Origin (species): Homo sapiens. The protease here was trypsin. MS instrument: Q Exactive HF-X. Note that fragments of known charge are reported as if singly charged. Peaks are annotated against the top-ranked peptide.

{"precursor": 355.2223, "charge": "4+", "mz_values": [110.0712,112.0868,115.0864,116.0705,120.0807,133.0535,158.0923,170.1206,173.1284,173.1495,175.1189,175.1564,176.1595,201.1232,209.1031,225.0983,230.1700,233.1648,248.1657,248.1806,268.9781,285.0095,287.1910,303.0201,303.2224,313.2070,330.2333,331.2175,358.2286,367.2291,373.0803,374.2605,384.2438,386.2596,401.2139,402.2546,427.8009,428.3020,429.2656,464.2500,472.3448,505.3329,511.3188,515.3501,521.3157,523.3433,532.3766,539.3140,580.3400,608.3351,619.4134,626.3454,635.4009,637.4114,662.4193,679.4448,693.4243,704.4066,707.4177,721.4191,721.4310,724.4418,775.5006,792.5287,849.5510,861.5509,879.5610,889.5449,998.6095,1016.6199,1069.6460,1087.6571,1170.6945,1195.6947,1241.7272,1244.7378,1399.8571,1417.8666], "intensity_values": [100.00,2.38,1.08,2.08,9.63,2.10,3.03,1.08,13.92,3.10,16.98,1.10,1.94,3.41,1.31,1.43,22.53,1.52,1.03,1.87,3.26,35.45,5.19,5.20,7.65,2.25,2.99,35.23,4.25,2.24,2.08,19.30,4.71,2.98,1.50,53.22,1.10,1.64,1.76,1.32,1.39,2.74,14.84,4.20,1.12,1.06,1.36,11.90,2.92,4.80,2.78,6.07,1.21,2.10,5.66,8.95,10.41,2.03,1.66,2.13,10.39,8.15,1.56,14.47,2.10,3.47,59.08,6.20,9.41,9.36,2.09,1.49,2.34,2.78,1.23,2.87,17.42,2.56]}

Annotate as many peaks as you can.
110.0712  H immonium
112.0868  R-NH3 immonium
120.0807  F immonium
158.0923  y1-NH3
173.1284  int(SL-CO)
175.1189  y1
201.1232  int(SL)
209.1031  int(AH)
225.0983  int(HS)
230.1700  tag ion
303.2224  a1
331.2175  b1
374.2605  a2
384.2438  b2-H2O
402.2546  b2
505.3329  int(FK[+229.1629])
511.3188  a3
515.3501  y2-NH3
532.3766  y2
539.3140  b3
608.3351  b4-H2O
626.3454  b4
662.4193  y3-NH3
679.4448  y3
721.4191  b5-H2O
775.5006  y4-NH3
792.5287  y4
861.5509  y5-H2O
879.5610  y5
998.6095  y6-H2O
1016.6199  y6
1069.6460  y7-H2O
1087.6571  y7
1417.8666  parent

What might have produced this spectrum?
[+229.1629]-TAHSLFK[+229.1629]R (near certain)

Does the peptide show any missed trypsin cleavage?
It contains 1, located after K7.

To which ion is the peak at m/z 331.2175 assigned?
The signal at m/z 331.2175 is annotated b1: the first residue (T), charge 1+.